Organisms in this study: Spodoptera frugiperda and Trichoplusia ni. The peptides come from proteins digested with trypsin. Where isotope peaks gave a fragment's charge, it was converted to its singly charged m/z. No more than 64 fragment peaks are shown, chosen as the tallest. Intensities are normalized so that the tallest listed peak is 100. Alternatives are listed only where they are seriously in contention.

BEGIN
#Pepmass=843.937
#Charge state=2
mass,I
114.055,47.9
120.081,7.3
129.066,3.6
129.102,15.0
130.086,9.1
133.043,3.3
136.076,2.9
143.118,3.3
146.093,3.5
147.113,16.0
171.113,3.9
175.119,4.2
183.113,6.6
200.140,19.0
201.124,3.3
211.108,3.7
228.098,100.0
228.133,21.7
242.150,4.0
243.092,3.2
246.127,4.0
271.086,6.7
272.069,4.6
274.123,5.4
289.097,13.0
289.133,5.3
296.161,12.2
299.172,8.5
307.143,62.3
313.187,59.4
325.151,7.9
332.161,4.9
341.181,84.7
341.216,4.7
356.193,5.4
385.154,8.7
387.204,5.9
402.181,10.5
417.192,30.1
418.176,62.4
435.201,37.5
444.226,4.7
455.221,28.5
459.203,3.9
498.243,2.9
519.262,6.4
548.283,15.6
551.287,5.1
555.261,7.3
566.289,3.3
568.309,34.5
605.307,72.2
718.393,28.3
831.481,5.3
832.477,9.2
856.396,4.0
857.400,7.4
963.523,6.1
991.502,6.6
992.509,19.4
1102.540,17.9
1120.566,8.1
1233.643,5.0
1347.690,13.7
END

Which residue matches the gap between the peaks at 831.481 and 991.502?
gap=160.021; residue=cysteine (C) with carbamidomethylation; residue mass=160.031

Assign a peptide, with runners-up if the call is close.
(ac)-ANINLQC(cam)LLGIQC(cam)K (confidence 99%)

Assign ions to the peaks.
114.06: b1+
129.10: y1-H2O+
130.09: y1-NH3+
133.04: immonium C(cam)
143.12: LG-CO internal
147.11: y1+
171.11: LG internal
200.14: NI-CO internal
228.10: b2+
228.13: NI internal
242.15: LQ internal
246.13: C(cam)L-CO internal
274.12: C(cam)L internal
289.10: QC(cam) internal
289.13: y2-H2O+
299.17: GIQ internal
307.14: y2+
313.19: a3+
341.18: b3+
341.22: INL internal
356.19: NLQ internal
387.20: C(cam)LL internal
402.18: LQC(cam) internal
417.19: y3-H2O+
418.18: y3-NH3+
435.20: y3+
444.23: C(cam)LLG internal
455.22: b4+
459.20: GIQC(cam) internal
548.28: y4+
551.29: b5-NH3+
568.31: b5+
605.31: y5+
718.39: y6+
831.48: y7+
856.40: b7+
991.50: y8+
1102.54: y9-NH3+